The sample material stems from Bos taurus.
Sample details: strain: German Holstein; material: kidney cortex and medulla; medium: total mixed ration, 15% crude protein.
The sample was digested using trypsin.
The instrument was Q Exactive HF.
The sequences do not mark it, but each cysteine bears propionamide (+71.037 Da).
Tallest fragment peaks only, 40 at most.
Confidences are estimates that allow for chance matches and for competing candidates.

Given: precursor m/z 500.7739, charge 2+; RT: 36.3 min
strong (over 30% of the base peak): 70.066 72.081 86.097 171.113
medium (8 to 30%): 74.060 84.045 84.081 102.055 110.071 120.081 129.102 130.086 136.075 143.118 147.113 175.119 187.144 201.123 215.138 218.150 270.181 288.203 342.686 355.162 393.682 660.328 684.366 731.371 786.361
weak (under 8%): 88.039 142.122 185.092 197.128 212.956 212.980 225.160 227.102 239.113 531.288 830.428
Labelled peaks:
Imm-V	72.08
Imm-E-H2O	84.05
Imm-L/I	86.10
Imm-D	88.04
Imm-E	102.06
a2	143.12
b2	171.11
y1	175.12
b3	270.18
y2	288.20
y5	531.29
y6	660.33
y7	731.37
y8	830.43
Proposed sequence: VAVAEAGDLR
Estimated probability: 99%
Modifications: none; Molecular formula: C42H73N13O15; Theoretical neutral mass: 999.5349 Da; Mass error: -1.7 ppm; Matched intensity: 52%; Backbone bonds with an ion: 6 of 9; Source protein: BICD cargo adaptor 2 (BICD2, G3N3P0); Position in protein: 434-443; Species: Bos taurus; Measured neutral mass: 999.533 Da